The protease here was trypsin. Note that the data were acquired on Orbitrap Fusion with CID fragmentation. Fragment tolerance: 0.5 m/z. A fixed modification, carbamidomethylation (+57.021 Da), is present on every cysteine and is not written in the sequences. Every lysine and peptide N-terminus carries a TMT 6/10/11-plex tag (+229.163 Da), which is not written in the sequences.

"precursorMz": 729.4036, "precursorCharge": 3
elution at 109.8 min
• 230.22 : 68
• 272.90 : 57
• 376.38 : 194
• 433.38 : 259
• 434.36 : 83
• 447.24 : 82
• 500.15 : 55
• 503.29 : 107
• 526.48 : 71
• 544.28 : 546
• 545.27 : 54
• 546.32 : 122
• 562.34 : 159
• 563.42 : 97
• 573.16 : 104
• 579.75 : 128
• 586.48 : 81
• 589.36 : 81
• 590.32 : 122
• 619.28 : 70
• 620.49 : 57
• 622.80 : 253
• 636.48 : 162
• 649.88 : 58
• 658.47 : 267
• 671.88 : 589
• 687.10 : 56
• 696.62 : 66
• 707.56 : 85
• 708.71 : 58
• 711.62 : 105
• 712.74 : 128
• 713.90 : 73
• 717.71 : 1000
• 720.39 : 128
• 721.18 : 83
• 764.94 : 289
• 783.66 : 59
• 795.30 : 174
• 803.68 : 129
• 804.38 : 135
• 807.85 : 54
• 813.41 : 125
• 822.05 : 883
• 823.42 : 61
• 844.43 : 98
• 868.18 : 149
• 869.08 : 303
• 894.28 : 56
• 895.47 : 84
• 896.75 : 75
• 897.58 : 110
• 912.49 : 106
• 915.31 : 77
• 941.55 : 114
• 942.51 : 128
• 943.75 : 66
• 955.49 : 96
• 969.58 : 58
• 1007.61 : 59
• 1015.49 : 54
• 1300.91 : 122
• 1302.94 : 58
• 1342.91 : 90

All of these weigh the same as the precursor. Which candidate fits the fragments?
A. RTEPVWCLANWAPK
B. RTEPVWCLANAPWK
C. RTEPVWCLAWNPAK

C. For the b and y ions, the match counts are 12 for A, 11 for B and 15 for C.

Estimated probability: 0.99
Peak annotations:
272.90 y3^2+
376.38 y1
447.24 y2
500.15 b6^2+
526.48 y3-H2O
544.28 y3
545.27 y3 isotope
579.75 b7^2+
636.48 b8^2+
658.47 y4
671.88 b9^2+
764.94 b10^2+
822.05 b11^2+
844.43 y5
1342.91 b9